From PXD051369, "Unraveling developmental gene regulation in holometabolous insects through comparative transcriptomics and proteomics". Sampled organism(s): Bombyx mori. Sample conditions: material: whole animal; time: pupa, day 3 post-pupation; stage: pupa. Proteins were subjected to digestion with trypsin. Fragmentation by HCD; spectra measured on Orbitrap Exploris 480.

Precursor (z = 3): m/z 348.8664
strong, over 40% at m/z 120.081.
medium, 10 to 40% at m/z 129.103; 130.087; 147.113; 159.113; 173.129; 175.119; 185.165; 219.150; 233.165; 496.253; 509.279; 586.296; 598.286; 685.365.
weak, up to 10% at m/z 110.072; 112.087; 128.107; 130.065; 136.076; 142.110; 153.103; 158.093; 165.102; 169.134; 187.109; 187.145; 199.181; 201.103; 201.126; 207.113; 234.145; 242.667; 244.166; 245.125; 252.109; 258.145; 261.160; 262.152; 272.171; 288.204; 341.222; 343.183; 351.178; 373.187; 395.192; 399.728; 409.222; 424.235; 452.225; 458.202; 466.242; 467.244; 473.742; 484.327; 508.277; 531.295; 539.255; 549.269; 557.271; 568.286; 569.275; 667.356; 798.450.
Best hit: VFLVGH(cam)TSK - favoured, 70%
Peak identities: 110.072 -> Imm-H; 120.081 -> Imm-F; 129.103 -> y1-H2O; 130.087 -> y1-NH3; 147.113 -> y1; 219.150 -> a2; 233.165 -> internal FL-CO; 234.145 -> y2; 252.109 -> internal GH(cam); 261.160 -> internal FL; 343.183 -> y6++; 351.178 -> internal VGH(cam); 399.728 -> y7++; 452.225 -> internal VGH(cam)T; 568.286 -> y5-H2O; 569.275 -> y5-NH3; 586.296 -> y5; 667.356 -> y6-H2O; 685.365 -> y6; 798.450 -> y7